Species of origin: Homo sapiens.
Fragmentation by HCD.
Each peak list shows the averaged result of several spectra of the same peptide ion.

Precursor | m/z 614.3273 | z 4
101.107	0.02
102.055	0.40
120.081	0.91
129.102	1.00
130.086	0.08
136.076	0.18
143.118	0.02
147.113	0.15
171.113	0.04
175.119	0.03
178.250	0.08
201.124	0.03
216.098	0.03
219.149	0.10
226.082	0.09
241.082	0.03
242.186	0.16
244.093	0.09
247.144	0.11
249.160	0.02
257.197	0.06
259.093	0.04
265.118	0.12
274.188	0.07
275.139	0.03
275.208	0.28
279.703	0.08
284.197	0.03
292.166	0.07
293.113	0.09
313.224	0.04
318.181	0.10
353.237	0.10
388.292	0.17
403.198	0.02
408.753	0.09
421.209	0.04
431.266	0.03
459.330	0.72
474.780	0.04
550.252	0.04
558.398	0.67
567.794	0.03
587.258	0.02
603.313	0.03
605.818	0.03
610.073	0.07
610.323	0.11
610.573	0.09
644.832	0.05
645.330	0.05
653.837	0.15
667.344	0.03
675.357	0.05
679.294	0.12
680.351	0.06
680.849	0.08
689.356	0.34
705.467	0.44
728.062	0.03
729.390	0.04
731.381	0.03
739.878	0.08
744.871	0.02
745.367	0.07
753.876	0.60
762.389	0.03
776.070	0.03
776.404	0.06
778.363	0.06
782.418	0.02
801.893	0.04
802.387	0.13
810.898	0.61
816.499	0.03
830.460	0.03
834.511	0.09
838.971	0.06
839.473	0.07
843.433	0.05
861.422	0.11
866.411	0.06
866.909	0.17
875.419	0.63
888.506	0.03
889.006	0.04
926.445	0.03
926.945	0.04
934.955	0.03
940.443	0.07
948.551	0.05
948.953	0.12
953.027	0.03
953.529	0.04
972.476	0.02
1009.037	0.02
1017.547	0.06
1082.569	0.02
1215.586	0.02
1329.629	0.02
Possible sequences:
1. KYEEEVSLRATAENEFVALKK	0.99
Modifications: none; Molecular formula: C109H176N28O36; Monoisotopic mass: 2453.2802 Da; Matched intensity: 92%
Peak annotations: 129.102 y1-H2O, 120.081 immonium F, 459.330 y4, 558.398 y5, 875.419 b15 2+, 810.898 b14 2+, 753.876 b13 2+, 705.467 y6, 102.055 immonium E, 689.356 b12 2+, 275.208 y2, 136.076 immonium Y, 866.909 b15-NH3 2+, 388.292 y3, 242.186 int. LK, 147.113 y1, 653.837 b11 2+, 802.387 b14-NH3 2+, 679.294 b5, 265.118 int. YE-CO, 948.953 b16 2+, 610.323 parent-NH3 4+ 13C, 247.144 int. FV, 353.237 y6 2+, 219.149 int. FV-CO, 318.181 int. FVA, 244.093 int. EN, 293.113 int. YE, 610.573 parent-NH3 4+ 13C2, 226.082 int. EN-H2O, 408.753 y7-H2O 2+, 834.511 y7, 279.703 y5 2+, 130.086 y1-NH3, 680.849 b12-NH3 2+, 745.367 b13-NH3 2+, 940.443 b16-NH3 2+, 610.073 parent-NH3 4+, 839.473 y15 2+ 13C, 292.166 b2, 1017.547 y18 2+, 776.404 y20 3+ 13C, 680.351 b12-H2O 2+, 838.971 y15 2+, 257.197 y2-H2O, 866.411 b15-H2O 2+, 778.363 b6, 948.551 y8, 645.330 b11-H2O 2+ 13C, 644.832 b11-H2O 2+, 259.093 int. EE, 171.113 int. VA, 953.529 y17 2+ 13C, 801.893 b14-H2O 2+, 474.780 y8 2+, 550.252 b4, 421.209 b3, 889.006 y16 2+ 13C, 313.224 int. ALK, 830.460 y15-NH3 2+, 275.139 b2-NH3, 776.070 y20 3+, 603.313 b10 2+, 953.027 y17 2+, 888.506 y16 2+, 431.266 int. FVAL, 216.098 int. EN-CO, 241.082 int. EE-H2O, 284.197 int. VAL, 567.794 b9 2+, 816.499 y7-H2O, 201.124 int. SL, 744.871 b13-H2O 2+, 101.107 a1, 403.198 b3-H2O, 143.118 int. VA-CO, 1009.037 y18-NH3 2+